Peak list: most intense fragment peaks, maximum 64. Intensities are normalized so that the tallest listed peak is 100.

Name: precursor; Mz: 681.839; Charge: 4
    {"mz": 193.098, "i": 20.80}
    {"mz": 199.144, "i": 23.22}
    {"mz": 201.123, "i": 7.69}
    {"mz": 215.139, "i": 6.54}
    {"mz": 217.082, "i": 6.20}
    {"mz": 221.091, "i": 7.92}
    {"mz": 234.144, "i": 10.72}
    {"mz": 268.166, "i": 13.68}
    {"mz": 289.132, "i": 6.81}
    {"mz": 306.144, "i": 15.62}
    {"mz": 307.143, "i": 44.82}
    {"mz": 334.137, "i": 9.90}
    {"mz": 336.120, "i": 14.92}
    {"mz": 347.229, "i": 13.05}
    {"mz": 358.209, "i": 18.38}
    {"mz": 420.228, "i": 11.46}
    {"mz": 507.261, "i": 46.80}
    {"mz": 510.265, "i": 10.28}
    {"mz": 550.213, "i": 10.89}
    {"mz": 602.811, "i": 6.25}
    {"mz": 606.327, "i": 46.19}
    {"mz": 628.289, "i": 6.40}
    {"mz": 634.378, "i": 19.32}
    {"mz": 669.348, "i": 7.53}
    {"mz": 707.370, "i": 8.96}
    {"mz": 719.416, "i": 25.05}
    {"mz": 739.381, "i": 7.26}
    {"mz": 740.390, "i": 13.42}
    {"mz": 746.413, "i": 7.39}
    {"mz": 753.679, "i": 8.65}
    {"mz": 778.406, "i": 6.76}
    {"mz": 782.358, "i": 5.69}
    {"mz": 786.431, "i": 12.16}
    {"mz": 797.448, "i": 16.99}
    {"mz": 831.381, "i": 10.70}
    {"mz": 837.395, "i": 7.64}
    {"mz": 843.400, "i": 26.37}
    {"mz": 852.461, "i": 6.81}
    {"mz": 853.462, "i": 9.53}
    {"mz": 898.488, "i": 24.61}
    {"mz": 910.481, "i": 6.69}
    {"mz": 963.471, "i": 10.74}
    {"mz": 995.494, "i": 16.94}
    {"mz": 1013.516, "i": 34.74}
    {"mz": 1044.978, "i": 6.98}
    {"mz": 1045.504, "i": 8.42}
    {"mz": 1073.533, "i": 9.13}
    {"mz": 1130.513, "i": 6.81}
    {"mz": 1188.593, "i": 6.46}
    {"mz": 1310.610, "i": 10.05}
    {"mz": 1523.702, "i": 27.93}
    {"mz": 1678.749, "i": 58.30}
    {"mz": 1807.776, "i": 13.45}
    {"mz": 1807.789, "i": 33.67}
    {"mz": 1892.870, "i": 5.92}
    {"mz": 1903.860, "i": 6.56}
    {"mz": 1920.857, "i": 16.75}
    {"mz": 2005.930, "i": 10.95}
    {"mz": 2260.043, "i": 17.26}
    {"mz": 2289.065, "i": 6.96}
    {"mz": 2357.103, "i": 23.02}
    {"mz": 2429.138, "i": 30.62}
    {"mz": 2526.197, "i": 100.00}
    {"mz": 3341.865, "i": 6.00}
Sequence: VVPAVNQIENHPSLPQDEIVSLC(+57.02)K with a calcium ion in place of two protons (+37.947 Da); the site is not settled (0.40)
Explained peaks:
* 2526.197 = y22
* 507.261 = y4
* 606.327 = y5
* 307.143 = y2
* 2429.138 = y21
* 719.416 = y6
* 199.144 = b2
* 268.166 = int. VPA
* 420.228 = y3
* 2005.930 = b18
* 963.471 = y8
* 510.265 = int. PAVNQ
* 1073.533 = y9-18
* 753.679 = y19^3+
* 289.132 = y2-18
* 1903.860 = y16
* 1188.593 = y10

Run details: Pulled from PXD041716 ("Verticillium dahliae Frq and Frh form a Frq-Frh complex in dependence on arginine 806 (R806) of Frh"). Sample: Verticillium dahliae JR2. Sample details: strain: JR2; material: mycelium; medium: simulated xylem medium; time: 2 days; extract: GFP pull-down eluate. Proteolytic enzyme: trypsin. The measurements were made on Q Exactive HF. Processing: isotope clusters collapsed and converted to charge 1; other peaks left as measured.